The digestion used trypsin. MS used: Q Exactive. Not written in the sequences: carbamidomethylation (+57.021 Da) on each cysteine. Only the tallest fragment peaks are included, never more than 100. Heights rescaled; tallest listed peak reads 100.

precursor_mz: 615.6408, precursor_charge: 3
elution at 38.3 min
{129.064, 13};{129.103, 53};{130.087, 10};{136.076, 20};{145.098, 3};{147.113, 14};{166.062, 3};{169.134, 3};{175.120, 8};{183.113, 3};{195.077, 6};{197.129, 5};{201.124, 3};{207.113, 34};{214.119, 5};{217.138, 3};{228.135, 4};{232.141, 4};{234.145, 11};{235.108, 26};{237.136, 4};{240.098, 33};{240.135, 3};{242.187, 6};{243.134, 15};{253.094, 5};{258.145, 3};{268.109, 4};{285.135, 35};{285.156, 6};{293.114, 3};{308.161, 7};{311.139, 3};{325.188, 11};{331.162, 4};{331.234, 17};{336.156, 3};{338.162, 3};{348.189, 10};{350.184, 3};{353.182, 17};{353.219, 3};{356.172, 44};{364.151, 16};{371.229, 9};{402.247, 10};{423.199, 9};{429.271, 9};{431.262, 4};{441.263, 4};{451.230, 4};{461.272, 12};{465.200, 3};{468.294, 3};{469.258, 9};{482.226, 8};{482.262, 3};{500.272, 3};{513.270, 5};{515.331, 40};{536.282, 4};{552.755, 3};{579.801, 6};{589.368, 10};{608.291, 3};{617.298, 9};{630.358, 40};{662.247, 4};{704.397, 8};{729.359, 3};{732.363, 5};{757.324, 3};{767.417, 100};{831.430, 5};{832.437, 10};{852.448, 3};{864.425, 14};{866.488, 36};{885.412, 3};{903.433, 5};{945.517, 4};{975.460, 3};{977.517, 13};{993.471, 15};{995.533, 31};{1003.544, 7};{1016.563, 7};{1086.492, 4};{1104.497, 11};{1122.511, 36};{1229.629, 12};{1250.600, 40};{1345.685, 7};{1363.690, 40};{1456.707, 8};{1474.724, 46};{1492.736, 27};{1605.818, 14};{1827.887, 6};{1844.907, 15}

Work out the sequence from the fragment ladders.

The precursor ion at m/z 615.6408 carries charge 3+, so its neutral mass is 1843.901 Da.

The y ladder begins at 19.018 (water plus a proton) and is read from the C-terminus:
y1 147.113: +128.095 = K
y2 234.145: +87.032 = S
y3 348.189: +114.044 = N
y4 461.272: +113.083 = L/I
y5 589.368: +128.096 = K
y6 704.397: +115.029 = D
y7 864.425: +160.028 = C(+57.02)
y8 993.471: +129.046 = E
y9 1122.511: +129.040 = E
y10 1250.600: +128.089 = K
y11 1363.690: +113.090 = L/I
y12 1492.736: +129.046 = E
y13 1605.818: +113.082 = L/I
Going from the last y ion to the whole peptide (MH+): 239.09 = an unresolved gap

b ladder from the N-terminus, baseline proton = 1.007:
b? 240.098: +239.091 = an unresolved gap
b? 353.182: +113.084 = L/I
b? 482.226: +129.044 = E
b? 852.448: +370.222 = an unresolved gap

That gives {239.091}LELKEECDKLNSK; these steps do not settle the rest. L is written for L/I.

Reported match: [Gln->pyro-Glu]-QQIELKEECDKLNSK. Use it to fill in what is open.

239.091 Da is [Gln->pyro-Glu]-QQ, whose residues add up to 239.091.
The whole peptide comes to 1843.899 Da, against 1843.901 measured.

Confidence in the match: 0.99
Identified fragments: 129.103: y1-H2O+ | 1474.724: y12-H2O+ | 1250.600: y10+ | 1363.690: y11+ | 1122.511: y9+ | 240.098: b2+ | 1492.736: y12+ | 353.182: b3+ | 1844.907: prec+ | 993.471: y8+ | 1605.818: y13+ | 864.425: y7+ | 147.113: y1+ | 461.272: y4+ | 234.145: y2+ | 1104.497: y9-H2O+ | 325.188: a3+ | 589.368: y5+ | 348.189: y3+ | 130.087: y1-NH3+ | 371.229: int ELK | 617.298: y10-NH3++ | 704.397: y6+ | 482.226: b4+ | 1345.685: y11-H2O+ | 331.162: y3-NH3+ | 336.156: b3-NH3+ | 465.200: b4-NH3+ | 852.448: b7+ | 500.272: int ELKE | 975.460: y8-H2O+ | 552.755: y9-H2O++ | 353.219: int ELK-H2O
Another precursor seems to contribute: AYEVHDLGIGR [z=2] - 175.120: y1+ | 232.141: y2+ | 235.108: b2+ | 364.151: b3+ | 402.247: y4+ | 515.331: y5+ | 630.358: y6+ | 767.417: y7+ | 866.488: y8+ | 885.412: b8+ | 995.533: y9+